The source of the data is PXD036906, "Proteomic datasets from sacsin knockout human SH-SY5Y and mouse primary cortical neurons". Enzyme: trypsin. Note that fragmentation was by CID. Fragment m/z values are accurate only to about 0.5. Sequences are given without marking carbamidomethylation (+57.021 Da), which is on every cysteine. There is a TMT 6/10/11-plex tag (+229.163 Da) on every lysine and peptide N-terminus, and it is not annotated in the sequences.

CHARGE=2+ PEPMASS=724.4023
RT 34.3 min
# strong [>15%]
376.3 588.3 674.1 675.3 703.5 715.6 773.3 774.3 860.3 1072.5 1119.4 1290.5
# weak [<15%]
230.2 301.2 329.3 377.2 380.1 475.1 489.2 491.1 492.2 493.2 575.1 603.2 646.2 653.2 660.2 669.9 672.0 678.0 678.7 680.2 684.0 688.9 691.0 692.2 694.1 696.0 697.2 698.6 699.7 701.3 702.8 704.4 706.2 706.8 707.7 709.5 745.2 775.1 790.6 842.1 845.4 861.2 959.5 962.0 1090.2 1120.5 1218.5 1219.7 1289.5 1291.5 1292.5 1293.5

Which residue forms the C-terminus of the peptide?
Lysine, symbol K.

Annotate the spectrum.
- 301.2: a1+
- 329.3: b1+
- 376.3: y1+
- 377.2: y1+ 13C
- 489.2: b2+
- 491.1: y2+
- 575.1: a3+
- 588.3: y3+
- 603.2: b3+
- 646.2: a4+
- 674.1: b4+
- 675.3: y4+
- 715.6: p-H2O++
- 773.3: b5+
- 845.4: y6+
- 860.3: b6+
- 861.2: b6+ 13C
- 959.5: y7+
- 1072.5: b8+
- 1119.4: y8+
- 1120.5: y8+ 13C

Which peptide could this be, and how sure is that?
  VCNAVSPDK	99%

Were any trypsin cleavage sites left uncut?
None present.

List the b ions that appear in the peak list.
b1, b2, b3, b4, b5, b6 and b8.

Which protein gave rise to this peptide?
Bifunctional methylenetetrahydrofolate dehydrogenase/cyclohydrolase, mitochondrial (Mthfd2, P18155), residues 144 to 152.